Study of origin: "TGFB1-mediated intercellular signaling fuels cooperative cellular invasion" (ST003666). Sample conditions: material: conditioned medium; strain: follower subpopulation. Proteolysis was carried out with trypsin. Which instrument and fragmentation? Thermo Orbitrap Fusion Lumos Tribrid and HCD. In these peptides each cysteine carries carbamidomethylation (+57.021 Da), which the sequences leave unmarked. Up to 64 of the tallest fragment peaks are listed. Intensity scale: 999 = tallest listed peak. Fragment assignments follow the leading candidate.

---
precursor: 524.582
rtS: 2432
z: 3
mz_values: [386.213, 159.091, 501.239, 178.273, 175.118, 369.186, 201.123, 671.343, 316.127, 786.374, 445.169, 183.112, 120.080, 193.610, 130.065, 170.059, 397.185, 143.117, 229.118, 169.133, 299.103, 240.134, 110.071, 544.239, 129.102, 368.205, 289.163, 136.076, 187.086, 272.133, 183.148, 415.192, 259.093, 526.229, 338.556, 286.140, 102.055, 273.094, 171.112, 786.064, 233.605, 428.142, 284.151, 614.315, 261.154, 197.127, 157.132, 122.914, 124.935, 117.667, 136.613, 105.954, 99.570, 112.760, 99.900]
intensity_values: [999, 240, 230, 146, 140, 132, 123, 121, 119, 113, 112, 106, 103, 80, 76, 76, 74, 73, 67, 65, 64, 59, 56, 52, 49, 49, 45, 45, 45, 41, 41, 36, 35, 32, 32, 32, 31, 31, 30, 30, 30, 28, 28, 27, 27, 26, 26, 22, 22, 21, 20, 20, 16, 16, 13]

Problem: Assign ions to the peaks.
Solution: 175.118 y1 +R, 289.163 y2 +N, 386.213 y3 +P, 193.610 y3++, 501.239 y4 +D, 614.315 y5 +L, 671.343 y6 +G, 229.118 b2 +EV, 415.192 b3 +W, 544.239 b4 +E, 272.133 y2-NH3, 368.205 y3-H2O, 369.186 y3-NH3, 397.185 b3-H2O, 526.229 b4-H2O, 102.055 a1, 201.123 a2, 143.117 int. GL-CO, 171.112 int. GL, 259.093 int. EE, 286.140 int. LDG, 316.127 int. WE, 445.169 int. WEE, 159.091 imm(W)

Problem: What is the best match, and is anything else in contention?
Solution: EVWEELDGLDPNR
Assignment confidence: 0.99

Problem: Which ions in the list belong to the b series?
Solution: b2, b3 and b4.